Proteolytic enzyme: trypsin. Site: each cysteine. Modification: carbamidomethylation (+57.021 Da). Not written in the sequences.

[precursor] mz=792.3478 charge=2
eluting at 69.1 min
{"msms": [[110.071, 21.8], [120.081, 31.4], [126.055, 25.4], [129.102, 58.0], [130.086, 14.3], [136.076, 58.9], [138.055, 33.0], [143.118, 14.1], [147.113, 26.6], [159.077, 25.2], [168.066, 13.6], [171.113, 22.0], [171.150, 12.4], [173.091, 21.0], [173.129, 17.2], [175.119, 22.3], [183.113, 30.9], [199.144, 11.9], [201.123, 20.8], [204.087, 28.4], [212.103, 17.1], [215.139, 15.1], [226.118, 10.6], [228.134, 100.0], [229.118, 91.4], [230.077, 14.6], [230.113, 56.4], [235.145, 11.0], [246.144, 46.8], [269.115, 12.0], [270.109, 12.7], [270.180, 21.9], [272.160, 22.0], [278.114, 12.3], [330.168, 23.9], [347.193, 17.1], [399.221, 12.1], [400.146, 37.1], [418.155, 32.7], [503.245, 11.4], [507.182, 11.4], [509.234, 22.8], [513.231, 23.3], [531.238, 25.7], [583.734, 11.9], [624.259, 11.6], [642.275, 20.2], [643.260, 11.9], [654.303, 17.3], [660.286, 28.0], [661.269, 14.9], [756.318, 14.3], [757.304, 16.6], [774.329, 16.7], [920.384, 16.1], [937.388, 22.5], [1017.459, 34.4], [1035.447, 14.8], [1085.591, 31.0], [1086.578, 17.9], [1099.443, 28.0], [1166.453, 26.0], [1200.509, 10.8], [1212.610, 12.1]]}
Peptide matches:
1. TGSGDIENYNDATQV | confident, 99%
Mods: none
Elemental formula: C64H98N18O29
Monoisotopic mass: 1582.6747 Da
Intensity explained: 43%
Bond coverage: 9 of 14
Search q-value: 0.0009
Precursor neutral mass: 1582.681 Da
Peptide ends: one end was not made by the enzyme
Order taken from the database: T1-G2, S3-D5, N10-D11, Q14-V15
Peak labels: {"Imm-Y": 136.076, "b2": 159.077, "y2-H2O": 228.134, "y2-NH3": 229.118, "y2": 246.144, "y3-NH3": 330.168, "y3": 347.193, "b5-H2O": 400.146, "b5": 418.155, "a6": 503.245, "int. NYND": 507.182, "b6-H2O": 513.231, "b6": 531.238, "b7-H2O": 642.275, "b7": 660.286, "b8-H2O": 756.318, "b8-NH3": 757.304, "b8": 774.329, "b9": 937.388, "y9-H2O": 1035.447, "b11": 1166.453}